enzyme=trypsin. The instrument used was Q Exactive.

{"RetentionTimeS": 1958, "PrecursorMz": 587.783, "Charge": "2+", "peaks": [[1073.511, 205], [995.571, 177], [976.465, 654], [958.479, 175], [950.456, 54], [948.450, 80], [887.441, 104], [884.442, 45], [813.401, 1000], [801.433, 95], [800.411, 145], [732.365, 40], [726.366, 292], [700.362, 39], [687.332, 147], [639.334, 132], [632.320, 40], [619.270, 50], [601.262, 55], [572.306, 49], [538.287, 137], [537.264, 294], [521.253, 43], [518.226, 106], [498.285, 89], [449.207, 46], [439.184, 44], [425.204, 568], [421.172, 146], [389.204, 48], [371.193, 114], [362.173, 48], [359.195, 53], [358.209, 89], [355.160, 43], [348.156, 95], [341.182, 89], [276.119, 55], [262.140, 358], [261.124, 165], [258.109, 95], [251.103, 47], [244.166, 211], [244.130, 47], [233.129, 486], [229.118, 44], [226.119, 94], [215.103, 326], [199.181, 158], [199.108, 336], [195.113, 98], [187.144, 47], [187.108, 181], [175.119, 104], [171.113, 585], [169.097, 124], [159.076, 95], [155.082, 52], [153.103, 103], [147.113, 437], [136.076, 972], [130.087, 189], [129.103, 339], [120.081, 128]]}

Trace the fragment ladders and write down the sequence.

Taking the precursor at m/z 587.783 with its charge of 2+, we get a neutral mass of 1173.551 Da.

y series | from C-terminus | start H2O + H+ (19.018):
y1 147.113: +128.095 = K
y2 262.140: +115.027 = D
y3 425.204: +163.064 = Y
y4 538.287: +113.083 = L/I
y5 639.334: +101.047 = T
y6 726.366: +87.032 = S
y7 813.401: +87.035 = S
y8 976.465: +163.064 = Y
y9 1073.511: +97.046 = P
Delta mass, final y ion to intact peptide (MH+): 101.05 = T

b series, N-terminal end first, starting from the mass of a proton (1.007):
b2 199.108: +198.101 = a gap, perhaps P + T
b3 362.173: +163.065 = Y
b4 449.207: +87.034 = S

Assigned peptide TPYSSTIYDK, theoretical mass 1173.555 Da. Telling L from I takes more than these masses.

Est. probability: 0.99
Peak annotations:
813.401: y7
136.076: imm(Y)
976.465: y8
171.113: a2
425.204: y3
233.129: internal-PY-CO
147.113: y1
262.140: y2
129.103: y1-H2O
199.108: b2
537.264: y9²⁺
726.366: y6
1073.511: y9
130.087: y1-NH3
261.124: internal-PY
538.287: y4
639.334: y5
518.226: b5-H2O
258.109: internal-SST-H2O
348.156: internal-PYS
276.119: internal-SST
619.270: b6-H2O
389.204: internal-SSTI
362.173: b3
251.103: internal-YS
244.130: y2-H2O
449.207: b4
439.184: internal-YSST
521.253: y4-NH3
732.365: b7-H2O
Likely also present: VDASIDDVNPK (2+), giving b2 215.103, y2 244.166, y3 358.209, y5 572.306, y6 687.332, y7 800.411